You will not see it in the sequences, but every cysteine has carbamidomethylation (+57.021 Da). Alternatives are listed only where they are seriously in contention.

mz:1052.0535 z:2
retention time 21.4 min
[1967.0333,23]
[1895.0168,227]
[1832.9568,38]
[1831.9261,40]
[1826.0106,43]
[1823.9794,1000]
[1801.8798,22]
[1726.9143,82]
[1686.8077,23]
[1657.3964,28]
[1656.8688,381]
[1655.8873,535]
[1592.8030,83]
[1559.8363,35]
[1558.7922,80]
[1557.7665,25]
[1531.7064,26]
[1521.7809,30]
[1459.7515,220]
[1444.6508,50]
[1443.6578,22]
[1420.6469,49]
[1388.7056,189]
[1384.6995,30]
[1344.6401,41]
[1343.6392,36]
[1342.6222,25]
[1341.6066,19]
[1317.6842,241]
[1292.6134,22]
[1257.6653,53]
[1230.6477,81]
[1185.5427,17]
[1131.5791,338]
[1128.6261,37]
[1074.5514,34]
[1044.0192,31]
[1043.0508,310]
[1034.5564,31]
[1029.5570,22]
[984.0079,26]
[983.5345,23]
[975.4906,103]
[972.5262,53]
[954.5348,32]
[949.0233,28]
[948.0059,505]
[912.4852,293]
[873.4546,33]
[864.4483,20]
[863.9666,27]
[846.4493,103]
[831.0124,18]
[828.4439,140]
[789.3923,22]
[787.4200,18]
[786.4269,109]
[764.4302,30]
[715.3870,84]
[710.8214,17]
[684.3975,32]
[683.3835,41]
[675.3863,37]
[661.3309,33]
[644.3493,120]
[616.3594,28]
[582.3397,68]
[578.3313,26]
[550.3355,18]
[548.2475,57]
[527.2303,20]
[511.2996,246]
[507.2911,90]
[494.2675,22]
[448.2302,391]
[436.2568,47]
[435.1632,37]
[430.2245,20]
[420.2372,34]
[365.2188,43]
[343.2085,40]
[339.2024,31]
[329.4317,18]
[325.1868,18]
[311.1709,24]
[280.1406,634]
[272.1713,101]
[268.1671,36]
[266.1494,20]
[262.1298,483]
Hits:
1. HAAPAPVAASVGVEYTAPAAPR - confident, 99%
Modified residues: none | Molecular formula: C94H147N27O28 | Monoisotopic mass: 2102.0909 Da | Error: +0.7 ppm | Share of listed intensity explained: 82% | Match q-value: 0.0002 | Source protein: Biotin carboxyl carrier protein of acetyl-CoA carboxylase (accB, Q1D0B8) | Protein positions: 75-96 | Neutral mass: 2102.092 Da | Order not fixed by the main ion series: P6-V7, P18-A19, P21-R22
Marked peaks:
m/z 262.1298: b3-H2O
m/z 266.1494: PAP internal
m/z 268.1671: APV internal
m/z 272.1713: y2
m/z 280.1406: b3
m/z 311.1709: AAPA internal
m/z 339.2024: APVA internal
m/z 343.2085: y3
m/z 365.2188: PAPV internal
m/z 420.2372: a5
m/z 430.2245: b5-H2O
m/z 436.2568: PAPVA internal
m/z 448.2302: b5
m/z 494.2675: y5-NH3
m/z 507.2911: PAPVAA internal
m/z 511.2996: y5
m/z 582.3397: y6
m/z 616.3594: a7
m/z 644.3493: b7
m/z 683.3835: y7
m/z 715.3870: b8
m/z 786.4269: b9
m/z 828.4439: y17++
m/z 846.4493: y8
m/z 863.9666: y18++
m/z 873.4546: b10
m/z 912.4852: y19++
m/z 948.0059: y20++
m/z 972.5262: b11
m/z 975.4906: y9
m/z 983.5345: y21++
m/z 1029.5570: b12
m/z 1043.0508: parent-H2O++
m/z 1074.5514: y10
m/z 1128.6261: b13
m/z 1131.5791: y11
m/z 1230.6477: y12
m/z 1257.6653: b14
m/z 1317.6842: y13
m/z 1388.7056: y14
m/z 1459.7515: y15
m/z 1521.7809: b16
m/z 1592.8030: b17
m/z 1655.8873: y17
m/z 1726.9143: y18
m/z 1823.9794: y19
m/z 1831.9261: b20
m/z 1895.0168: y20

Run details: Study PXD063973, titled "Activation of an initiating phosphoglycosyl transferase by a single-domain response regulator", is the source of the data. The sample was sourced from Myxococcus xanthus DK 1622. Cleaved with trypsin. MS instrument: Orbitrap Exploris 480 | fragmentation: HCD.